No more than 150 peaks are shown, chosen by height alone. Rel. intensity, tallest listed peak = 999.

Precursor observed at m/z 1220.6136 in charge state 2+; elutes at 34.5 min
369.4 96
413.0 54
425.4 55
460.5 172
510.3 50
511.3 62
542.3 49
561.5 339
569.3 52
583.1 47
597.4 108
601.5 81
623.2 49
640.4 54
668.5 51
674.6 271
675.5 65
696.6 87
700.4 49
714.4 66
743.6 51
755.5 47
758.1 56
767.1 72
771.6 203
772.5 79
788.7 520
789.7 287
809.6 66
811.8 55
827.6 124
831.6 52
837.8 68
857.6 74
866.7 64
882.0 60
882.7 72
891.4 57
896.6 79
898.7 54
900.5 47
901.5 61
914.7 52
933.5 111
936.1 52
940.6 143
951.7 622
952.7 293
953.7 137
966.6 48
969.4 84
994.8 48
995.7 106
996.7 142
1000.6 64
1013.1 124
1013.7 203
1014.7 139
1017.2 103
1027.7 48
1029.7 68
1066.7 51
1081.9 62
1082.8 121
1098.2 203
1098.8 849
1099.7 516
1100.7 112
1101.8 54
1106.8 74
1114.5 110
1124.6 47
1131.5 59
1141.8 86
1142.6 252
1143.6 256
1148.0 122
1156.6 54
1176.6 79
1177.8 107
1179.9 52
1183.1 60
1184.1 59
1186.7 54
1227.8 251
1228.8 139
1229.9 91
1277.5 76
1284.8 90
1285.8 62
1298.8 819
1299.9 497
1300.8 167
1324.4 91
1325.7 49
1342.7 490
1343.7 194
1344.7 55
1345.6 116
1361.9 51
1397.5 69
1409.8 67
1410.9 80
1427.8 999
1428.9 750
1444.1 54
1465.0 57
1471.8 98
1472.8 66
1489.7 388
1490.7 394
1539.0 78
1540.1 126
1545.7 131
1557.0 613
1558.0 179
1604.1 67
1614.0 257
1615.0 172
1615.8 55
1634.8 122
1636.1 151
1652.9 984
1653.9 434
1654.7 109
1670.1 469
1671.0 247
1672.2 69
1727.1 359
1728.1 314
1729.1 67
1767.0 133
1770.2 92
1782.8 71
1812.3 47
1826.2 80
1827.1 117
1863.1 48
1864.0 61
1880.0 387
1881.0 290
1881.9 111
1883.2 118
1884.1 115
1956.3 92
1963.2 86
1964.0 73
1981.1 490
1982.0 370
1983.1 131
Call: DLAEEGVLE[Carbamidomethyl]EAEFYNITSLIK, more likely than not, 70% or [Carbamidomethyl]-DLAEEGVLEEAEFYNITSLIK, less likely, 5% or DLAEE[Carbamidomethyl]GVLEEAEFYNITSLIK, less likely, 5%
The doubt is over which residue is modified.
Precursor neutral mass: 2439.213 Da
Peak identities (best match): 460.5 = y4 | 561.5 = y5 | 674.6 = y6 | 788.7 = y7 | 951.7 = y8 | 1098.8 = y9 | 1227.8 = y10 | 1298.8 = y11 | 1427.8 = y12 | 1614.0 = y13 | 1727.1 = y14 | 1883.2 = y16 | 1106.8 = y19(2+) | 714.4 = b7 | 827.6 = b8 | 1013.7 = b9 | 1142.6 = b10 | 1342.7 = b12 | 1489.7 = b13 | 1652.9 = b14 | 1767.0 = b15 | 1880.0 = b16 | 1981.1 = b17 | 771.6 = y7-17 | 1409.8 = y12-18 | 1410.9 = y12-17 | 597.4 = b6-18 | 696.6 = b7-18 | 809.6 = b8-18 | 995.7 = b9-18 | 1124.6 = b10-18 | 1471.8 = b13-18 | 1634.8 = b14-18 | 675.5 = y6+i | 772.5 = y7-17+i | 789.7 = y7+i | 952.7 = y8+i | 1014.7 = b9+i | 1099.7 = y9+i | 1228.8 = y10+i | 1299.9 = y11+i | 1343.7 = b12+i | 1428.9 = y12+i | 1472.8 = b13-18+i | 1490.7 = b13+i | 1615.0 = y13+i | 1653.9 = b14+i | 1728.1 = y14+i | 1881.0 = b16+i | 1884.1 = y16+i | 1982.0 = b17+i

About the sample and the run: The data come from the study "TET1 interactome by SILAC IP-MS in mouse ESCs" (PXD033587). The sample originates from Mus musculus. The study asks whether TET1 has catalytic activity-independent functions at bivalent genes in mouse embryonic stem cells by mapping its protein interactome. FLAG-tagged TET1 immunoprecipitates were compared with empty-vector immunoprecipitates by SILAC, in two label-swapped biological replicates. Recorded for this sample: material: embryonic stem cells; silac mix: empty vector IP (light) vs Tet1 FLAG IP (heavy). Enzymatic digestion was performed using trypsin. The instrument in this experiment was LTQ Orbitrap Velos; ions were fragmented by CID. Expect fragment mass errors of up to 0.5 m/z.